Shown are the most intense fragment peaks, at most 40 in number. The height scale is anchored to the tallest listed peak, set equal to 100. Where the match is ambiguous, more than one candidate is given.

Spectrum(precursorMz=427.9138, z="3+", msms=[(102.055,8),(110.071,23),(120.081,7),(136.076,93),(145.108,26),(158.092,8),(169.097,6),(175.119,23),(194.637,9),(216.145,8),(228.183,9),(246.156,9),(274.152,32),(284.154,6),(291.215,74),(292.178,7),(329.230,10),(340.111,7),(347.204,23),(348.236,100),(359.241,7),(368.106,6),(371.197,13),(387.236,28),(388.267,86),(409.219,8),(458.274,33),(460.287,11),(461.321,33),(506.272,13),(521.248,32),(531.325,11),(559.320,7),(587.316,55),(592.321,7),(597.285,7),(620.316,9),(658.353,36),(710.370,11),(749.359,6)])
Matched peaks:
* 102.055 = Imm-E
* 136.076 = Imm-Y
* 145.108 = tag ion
* 246.156 = a1
* 274.152 = b1
* 291.215 = y1
* 348.236 = y2
* 359.241 = a2
* 387.236 = b2
* 458.274 = b3
* 461.321 = y3
* 559.320 = a4
* 587.316 = b4
* 658.353 = b5
Putative peptide: [iTRAQ4plex]-EIAEAYLGK[iTRAQ4plex]
Estimated confidence: 99%
Modified residues: an iTRAQ 4-plex tag on the N-terminus and an iTRAQ 4-plex tag on K9
Chemical formula: C53[13C]6H96N12[15N]2O17
Monoisotopic mass: 1280.7220 Da
Precursor mass error: -1.9 ppm
Bond coverage: 8 of 8
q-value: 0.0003
Source protein: Heat shock cognate 71 kDa protein (Hspa8, P63017)
Protein positions: 129-137

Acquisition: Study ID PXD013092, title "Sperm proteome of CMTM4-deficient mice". Species of origin: Mus musculus. Enzyme: trypsin. Tandem mass spectra were obtained on Q Exactive.